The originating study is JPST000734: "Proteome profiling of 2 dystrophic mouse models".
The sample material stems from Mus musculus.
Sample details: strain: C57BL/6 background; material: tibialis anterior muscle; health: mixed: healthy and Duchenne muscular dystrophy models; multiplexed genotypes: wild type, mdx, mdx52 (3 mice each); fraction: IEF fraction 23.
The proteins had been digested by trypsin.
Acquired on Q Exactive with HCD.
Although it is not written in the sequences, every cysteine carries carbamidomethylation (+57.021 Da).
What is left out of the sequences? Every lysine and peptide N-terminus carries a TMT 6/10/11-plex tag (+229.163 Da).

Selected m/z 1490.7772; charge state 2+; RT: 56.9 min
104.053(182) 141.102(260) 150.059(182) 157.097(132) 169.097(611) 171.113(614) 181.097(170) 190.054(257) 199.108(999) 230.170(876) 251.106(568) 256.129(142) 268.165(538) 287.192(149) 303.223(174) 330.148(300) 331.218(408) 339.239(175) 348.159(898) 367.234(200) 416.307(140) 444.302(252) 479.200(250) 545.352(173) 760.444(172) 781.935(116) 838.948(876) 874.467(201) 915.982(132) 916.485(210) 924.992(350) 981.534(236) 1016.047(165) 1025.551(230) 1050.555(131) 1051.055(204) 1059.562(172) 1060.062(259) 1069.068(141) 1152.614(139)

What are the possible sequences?
TITSQWKEEDATLSSPAVVMPTM, 0.99

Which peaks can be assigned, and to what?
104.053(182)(immonium M) 141.102(260)(internal-PA-CO) 150.059(182)(y1) 157.097(132)(unknown) 169.097(611)(internal-PA) 171.113(614)(internal-AV) 181.097(170)(internal-PT-H2O) 190.054(257)(unknown) 199.108(999)(internal-PT) 230.170(876)(whole tag) 251.106(568)(y2) 256.129(142)(internal-SPA) 268.165(538)(internal-PAV) 287.192(149)(unknown) 303.223(174)(a1) 330.148(300)(y3-H2O) 331.218(408)(b1) 339.239(175)(unknown) 348.159(898)(y3) 367.234(200)(internal-PAVV) 416.307(140)(a2) 444.302(252)(b2) 479.200(250)(y4) 545.352(173)(b3) 760.444(172)(b5) 781.935(116)(unknown) 838.948(876)(unknown) 874.467(201)(b11²⁺) 915.982(132)(b12-H2O²⁺) 916.485(210)(b12-NH3²⁺) 924.992(350)(b12²⁺) 981.534(236)(b13²⁺) 1016.047(165)(b14-H2O²⁺) 1025.551(230)(unknown) 1050.555(131)(unknown) 1051.055(204)(unknown) 1059.562(172)(b15-H2O²⁺) 1060.062(259)(b15-NH3²⁺) 1069.068(141)(unknown) 1152.614(139)(b17²⁺)

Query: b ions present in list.
b1, b2, b3, b5, b11, b12, b13 and b17.